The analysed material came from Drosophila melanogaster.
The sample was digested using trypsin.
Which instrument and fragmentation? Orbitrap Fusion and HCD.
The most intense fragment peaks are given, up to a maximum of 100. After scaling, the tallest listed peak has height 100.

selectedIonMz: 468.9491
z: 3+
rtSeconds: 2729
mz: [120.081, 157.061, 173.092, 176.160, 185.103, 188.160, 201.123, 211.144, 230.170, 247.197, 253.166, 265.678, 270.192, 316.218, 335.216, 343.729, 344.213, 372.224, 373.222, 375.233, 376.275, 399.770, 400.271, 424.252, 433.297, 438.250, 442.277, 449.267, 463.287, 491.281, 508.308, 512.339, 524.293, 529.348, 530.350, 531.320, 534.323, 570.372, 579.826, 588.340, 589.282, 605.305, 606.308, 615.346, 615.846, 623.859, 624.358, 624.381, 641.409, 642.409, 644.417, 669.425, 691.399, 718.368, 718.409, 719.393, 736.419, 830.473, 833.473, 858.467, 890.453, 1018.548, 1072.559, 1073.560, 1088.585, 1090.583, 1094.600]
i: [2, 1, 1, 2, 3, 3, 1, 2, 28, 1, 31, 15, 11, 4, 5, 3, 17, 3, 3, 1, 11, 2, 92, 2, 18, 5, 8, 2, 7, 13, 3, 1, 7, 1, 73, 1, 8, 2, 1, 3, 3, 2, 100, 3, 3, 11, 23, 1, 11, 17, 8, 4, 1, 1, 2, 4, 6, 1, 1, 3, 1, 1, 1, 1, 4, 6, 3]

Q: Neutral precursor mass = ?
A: Result 1403.825 Da; calc: (m/z − 1.00728) × 3.

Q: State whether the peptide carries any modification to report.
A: Yes, the peptide carries a TMT 6/10/11-plex tag on the N-terminus and a TMT 6/10/11-plex tag on K8.

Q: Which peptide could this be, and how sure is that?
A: (+229.16)-NFDLRPGK(+229.16)
Confidence in the match: 99%

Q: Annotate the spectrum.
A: F immonium 120.081; whole tag 230.170; y_3++ 265.678; int(LR) 270.192; a_1 316.218; y_4-NH3++ 335.216; y_4++ 343.729; b_1 344.213; y_1 376.275; y_5++ 400.271; y_2 433.297; b_5++ 438.250; y_6-NH3++ 449.267; a_2 463.287; b_2 491.281; y_3-H2O 512.339; y_3 530.350; y_7++ 531.320; b_3-NH3 589.282; b_3 606.308; y_4-NH3 669.425; a_4 691.399; b_4 719.393; b_5-NH3 858.467

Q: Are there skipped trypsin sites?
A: Missed sites: 0.

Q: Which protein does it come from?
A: S-adenosylmethionine synthase (Sams, P40320), residues 363 to 370; the same sequence is also encoded elsewhere (other genes: 2).

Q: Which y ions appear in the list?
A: y1, y2, y3, y4, y5 and y7.

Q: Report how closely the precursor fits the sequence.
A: With a calculated m/z of 468.9503, the error comes to -2.6 ppm.